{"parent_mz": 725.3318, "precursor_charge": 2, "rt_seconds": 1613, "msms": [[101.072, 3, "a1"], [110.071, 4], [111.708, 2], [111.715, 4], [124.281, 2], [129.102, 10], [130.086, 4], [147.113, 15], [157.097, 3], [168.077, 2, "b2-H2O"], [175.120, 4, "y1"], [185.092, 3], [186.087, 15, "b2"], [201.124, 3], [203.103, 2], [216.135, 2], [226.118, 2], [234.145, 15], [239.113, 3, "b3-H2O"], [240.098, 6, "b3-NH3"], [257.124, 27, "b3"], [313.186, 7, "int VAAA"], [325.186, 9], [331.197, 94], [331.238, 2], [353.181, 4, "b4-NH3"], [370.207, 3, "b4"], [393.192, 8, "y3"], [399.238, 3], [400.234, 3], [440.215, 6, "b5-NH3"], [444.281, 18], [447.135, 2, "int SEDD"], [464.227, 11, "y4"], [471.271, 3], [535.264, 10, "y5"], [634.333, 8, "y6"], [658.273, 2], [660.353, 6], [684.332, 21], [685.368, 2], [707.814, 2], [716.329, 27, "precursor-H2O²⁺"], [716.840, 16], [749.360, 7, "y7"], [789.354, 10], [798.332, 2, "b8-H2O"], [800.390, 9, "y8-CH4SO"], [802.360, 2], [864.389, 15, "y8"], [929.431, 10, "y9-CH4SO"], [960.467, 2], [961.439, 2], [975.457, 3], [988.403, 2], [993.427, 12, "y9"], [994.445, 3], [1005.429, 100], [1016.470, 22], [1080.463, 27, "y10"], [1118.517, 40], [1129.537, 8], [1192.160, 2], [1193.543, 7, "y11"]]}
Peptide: QGALSEDDVAAAM[Oxidation]R (0.99)
Intensity explained: 34% | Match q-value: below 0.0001 | Protein: Signal recognition particle protein (ffh, A1B8V0) | Residues: 19-32 | Neutral mass: 1448.649 Da | Order not fixed by the main ion series: Q1-G2, A12-M13
Probably mixed in: RLESMGDTDIPSK/2 at m/z 724.86, with y1 147.113, y2 234.145, y3 331.197, y4 444.281, y6 660.353, b7 789.354, b9 1005.429, b10 1118.517

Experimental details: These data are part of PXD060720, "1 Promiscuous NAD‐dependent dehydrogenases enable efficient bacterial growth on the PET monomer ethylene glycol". The sample was sourced from Paracoccus denitrificans SD1. Experimental condition: material: cells. Digestion was done with trypsin. The fragmentation method was HCD, and the measurements were made on Orbitrap Exploris 480.